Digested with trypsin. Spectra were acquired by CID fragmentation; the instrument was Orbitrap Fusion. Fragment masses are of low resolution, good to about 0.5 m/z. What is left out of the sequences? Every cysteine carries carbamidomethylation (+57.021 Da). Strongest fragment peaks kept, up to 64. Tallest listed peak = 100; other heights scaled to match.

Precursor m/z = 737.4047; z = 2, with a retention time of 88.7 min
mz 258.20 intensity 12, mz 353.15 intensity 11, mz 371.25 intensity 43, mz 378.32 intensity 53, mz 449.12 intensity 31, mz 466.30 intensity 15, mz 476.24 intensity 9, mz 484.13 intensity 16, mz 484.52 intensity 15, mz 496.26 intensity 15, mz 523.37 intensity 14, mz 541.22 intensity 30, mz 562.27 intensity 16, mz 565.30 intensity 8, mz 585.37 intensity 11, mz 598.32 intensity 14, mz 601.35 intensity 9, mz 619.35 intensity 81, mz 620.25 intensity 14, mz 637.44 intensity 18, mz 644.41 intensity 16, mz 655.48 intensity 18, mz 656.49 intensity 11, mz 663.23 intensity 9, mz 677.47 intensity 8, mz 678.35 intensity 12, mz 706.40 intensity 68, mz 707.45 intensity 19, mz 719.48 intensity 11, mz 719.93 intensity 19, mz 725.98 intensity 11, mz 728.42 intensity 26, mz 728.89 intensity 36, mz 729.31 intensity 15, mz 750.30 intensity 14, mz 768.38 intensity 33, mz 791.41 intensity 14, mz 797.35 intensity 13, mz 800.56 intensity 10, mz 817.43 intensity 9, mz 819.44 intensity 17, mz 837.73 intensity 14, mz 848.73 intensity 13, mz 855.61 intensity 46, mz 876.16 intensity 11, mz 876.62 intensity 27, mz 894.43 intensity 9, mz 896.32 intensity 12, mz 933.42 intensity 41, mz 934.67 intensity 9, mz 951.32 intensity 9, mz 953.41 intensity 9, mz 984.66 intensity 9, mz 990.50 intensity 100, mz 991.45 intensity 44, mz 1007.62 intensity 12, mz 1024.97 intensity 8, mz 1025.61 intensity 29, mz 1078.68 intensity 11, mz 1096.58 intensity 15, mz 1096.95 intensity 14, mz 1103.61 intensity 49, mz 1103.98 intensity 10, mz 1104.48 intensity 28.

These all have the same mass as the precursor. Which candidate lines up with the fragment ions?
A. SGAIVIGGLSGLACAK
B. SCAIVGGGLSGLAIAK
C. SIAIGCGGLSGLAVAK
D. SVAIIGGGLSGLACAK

Pick D, SVAIIGGGLSGLACAK. Number of matched b and y ions: 16 for A, 0 for B, 2 for C and 21 for D.

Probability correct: 0.99
Peak assignments: 258.20 [b3], 353.15 [b4-18], 371.25 [b4], 378.32 [y3], 449.12 [y4], 466.30 [b5-18], 484.13 [b5], 523.37 [b6-18], 541.22 [b6], 562.27 [y5], 598.32 [b7], 601.35 [y6-18], 619.35 [y6], 620.25 [y6 13C], 637.44 [b8-18], 644.41 [y14^2], 655.48 [b8], 706.40 [y7], 707.45 [y7 13C], 728.89 [precursor-18^2], 768.38 [b9], 819.44 [y8], 855.61 [b10], 876.62 [y9], 894.43 [b11-18], 933.42 [y10], 990.50 [y11], 991.45 [y11 13C], 1007.62 [b12-18], 1025.61 [b12], 1078.68 [b13-18], 1096.58 [b13], 1103.61 [y12]